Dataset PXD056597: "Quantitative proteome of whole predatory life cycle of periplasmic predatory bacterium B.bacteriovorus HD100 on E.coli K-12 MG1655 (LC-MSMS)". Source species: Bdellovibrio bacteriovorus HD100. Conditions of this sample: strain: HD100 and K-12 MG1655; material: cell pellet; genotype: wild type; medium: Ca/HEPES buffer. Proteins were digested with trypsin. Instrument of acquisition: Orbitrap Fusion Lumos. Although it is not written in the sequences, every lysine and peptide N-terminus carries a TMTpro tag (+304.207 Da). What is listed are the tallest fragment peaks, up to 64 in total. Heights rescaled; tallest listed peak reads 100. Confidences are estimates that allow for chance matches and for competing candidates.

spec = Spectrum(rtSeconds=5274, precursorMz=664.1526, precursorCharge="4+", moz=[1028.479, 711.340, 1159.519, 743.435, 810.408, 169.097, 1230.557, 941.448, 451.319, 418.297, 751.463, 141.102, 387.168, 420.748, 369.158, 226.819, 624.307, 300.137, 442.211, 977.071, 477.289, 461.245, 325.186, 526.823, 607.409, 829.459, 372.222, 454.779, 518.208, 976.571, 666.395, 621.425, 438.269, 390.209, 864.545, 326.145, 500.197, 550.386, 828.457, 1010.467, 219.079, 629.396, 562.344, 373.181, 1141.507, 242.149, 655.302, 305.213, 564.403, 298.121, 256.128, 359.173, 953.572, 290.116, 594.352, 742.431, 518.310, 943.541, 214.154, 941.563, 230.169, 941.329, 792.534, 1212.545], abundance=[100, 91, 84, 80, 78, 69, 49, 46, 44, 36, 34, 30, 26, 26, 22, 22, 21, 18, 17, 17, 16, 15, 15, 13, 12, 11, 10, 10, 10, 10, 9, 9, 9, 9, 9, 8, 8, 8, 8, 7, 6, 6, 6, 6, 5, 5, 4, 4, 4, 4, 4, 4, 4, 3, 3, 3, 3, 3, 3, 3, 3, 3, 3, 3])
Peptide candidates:
- IPGGNPIVAASAPVQLISGGVK, 0.90
Share of listed intensity explained: 20% | From protein: Putative UVB-resistance protein (Bd2486, Q6MKB8) | Species: Bdellovibrio bacteriovorus | Precursor neutral mass: 2652.581 Da
Ions assigned: b5 743.44, y1 451.32, b1 418.30, y5 751.46, y3 607.41, y6 864.55, y2 550.39, b4 629.40, cleaved tag 305.21, b7 953.57